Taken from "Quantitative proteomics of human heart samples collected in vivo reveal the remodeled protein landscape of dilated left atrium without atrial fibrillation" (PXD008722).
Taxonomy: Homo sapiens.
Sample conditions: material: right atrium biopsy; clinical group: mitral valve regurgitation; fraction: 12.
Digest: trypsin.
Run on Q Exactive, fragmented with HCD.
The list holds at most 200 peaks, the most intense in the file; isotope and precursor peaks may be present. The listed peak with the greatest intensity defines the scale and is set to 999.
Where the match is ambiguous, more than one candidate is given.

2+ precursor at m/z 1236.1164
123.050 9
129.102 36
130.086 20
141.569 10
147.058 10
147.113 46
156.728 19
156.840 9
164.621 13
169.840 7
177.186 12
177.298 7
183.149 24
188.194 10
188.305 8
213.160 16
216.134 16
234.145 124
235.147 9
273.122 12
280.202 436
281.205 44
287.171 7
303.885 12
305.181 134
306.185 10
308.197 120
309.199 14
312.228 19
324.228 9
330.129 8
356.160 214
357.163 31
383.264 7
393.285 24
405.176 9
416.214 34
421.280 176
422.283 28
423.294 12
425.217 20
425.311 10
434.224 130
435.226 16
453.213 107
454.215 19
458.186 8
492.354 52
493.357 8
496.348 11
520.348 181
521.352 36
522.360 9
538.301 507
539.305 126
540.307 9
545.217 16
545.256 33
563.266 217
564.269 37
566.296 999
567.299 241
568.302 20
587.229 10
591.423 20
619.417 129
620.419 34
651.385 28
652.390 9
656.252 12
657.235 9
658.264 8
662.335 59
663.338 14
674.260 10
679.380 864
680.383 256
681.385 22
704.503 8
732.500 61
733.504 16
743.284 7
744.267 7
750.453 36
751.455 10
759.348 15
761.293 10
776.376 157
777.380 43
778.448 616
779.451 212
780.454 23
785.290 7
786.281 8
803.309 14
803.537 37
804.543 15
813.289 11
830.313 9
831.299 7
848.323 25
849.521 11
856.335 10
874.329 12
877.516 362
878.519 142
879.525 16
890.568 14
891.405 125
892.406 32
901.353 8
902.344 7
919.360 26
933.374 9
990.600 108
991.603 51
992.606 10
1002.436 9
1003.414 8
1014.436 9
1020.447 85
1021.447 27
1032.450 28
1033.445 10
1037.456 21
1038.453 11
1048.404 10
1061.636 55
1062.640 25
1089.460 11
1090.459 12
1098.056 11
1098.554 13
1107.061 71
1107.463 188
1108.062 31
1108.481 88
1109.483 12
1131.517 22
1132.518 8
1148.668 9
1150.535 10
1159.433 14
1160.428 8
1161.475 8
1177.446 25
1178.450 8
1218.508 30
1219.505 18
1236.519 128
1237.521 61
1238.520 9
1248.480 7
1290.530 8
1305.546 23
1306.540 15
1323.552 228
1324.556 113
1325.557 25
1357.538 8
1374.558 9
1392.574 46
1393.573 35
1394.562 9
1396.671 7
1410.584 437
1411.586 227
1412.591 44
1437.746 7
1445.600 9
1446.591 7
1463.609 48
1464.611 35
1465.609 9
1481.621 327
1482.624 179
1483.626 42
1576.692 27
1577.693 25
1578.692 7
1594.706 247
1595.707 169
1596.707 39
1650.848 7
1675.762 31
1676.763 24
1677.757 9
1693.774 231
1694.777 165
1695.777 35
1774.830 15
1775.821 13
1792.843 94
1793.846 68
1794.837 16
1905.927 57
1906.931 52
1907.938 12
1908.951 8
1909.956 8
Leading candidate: (-17.03)-QFPPILVVLASSESEDNVEEASK, probability 0.99
Mods: cyclisation to pyroglutamate on the N-terminus
Chemical formula: C109H171N25O40
Precursor mass error: +2.7 ppm
Share of listed intensity explained: 85%
Cleavages seen: 19 of 22
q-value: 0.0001
Source protein: Collagen alpha-6(VI) chain (COL6A6, A6NMZ7)
Location: 130-152
Protein's organism: Homo sapiens
Neutral mass: 2470.218 Da
Residues the ladder does not order: Q1-F2, S12-S14
Peak identities: y1-H2O 129.102; y1-NH3 130.086; y1 147.113; LV internal 213.160; y2-H2O 216.134; y2 234.145; y2 M+1 235.147; y3-H2O 287.171; y3 305.181; y3 M+1 306.185; PPI internal 308.197; PPI internal M+1 309.199; LVV internal 312.228; PIL internal 324.228; EEA internal 330.129; b3 356.160; b3 M+1 357.163; VVLA internal 383.264; y4-H2O 416.214; PPIL internal 421.280; PPIL internal M+1 422.283; PILV internal 423.294; a4 425.217; ILVV internal 425.311; y4 434.224; y4 M+1 435.226; b4 453.213; b4 M+1 454.215; EDNV internal 458.186; PPILV internal 520.348; PPILV internal M+1 521.352; PILVV internal 522.360; a5 538.301; a5 M+1 539.305; a5 M+2 540.307; y5-H2O 545.256; y5 563.266; y5 M+1 564.269; b5 566.296; b5 M+1 567.299; b5 M+2 568.302; PPILVV internal 619.417; PPILVV internal M+1 620.419; a6 651.385; a6 M+1 652.390; y6 662.335; y6 M+1 663.338; b6 679.380; b6 M+1 680.383; b6 M+2 681.385; a7 750.453; a7 M+1 751.455; y7-NH3 759.348; y7 776.376; y7 M+1 777.380; b7 778.448; b7 M+1 779.451; b7 M+2 780.454; a8 849.521; b8 877.516; b8 M+1 878.519; b8 M+2 879.525; y8 891.405; y8 M+1 892.406; b9 990.600; b9 M+1 991.603; b9 M+2 992.606; y9-H2O 1002.436; y9-NH3 1003.414; y9 1020.447; y9 M+1 1021.447; b10 1061.636; b10 M+1 1062.640; y10-H2O 1089.460; y10-NH3 1090.459; y21-H2O++ 1098.056; y21-H2O++ M+1 1098.554; y21++ 1107.061; b11 1148.668; y11-H2O 1218.508; y11-H2O M+1 1219.505; y12-H2O 1305.546; y12-H2O M+1 1306.540; y12 1323.552; y12 M+1 1324.556; y12 M+2 1325.557; y13-H2O 1392.574; y13-H2O M+1 1393.573; y13 1410.584; y13 M+1 1411.586; y13 M+2 1412.591; y14-H2O 1463.609; y14-H2O M+1 1464.611; y14-H2O M+2 1465.609; y14 1481.621; y14 M+1 1482.624; y14 M+2 1483.626; y15-H2O 1576.692; y15-H2O M+1 1577.693; y15-H2O M+2 1578.692; y15 1594.706; y15 M+1 1595.707; y15 M+2 1596.707; y16-H2O 1675.762; y16-H2O M+1 1676.763; y16-H2O M+2 1677.757; y16 1693.774; y16 M+1 1694.777; y16 M+2 1695.777; y17-H2O 1774.830; y17-H2O M+1 1775.821; y17 1792.843; y17 M+1 1793.846; y17 M+2 1794.837; y18 1905.927; y18 M+1 1906.931; y18 M+2 1907.938; y18 M+3 1908.951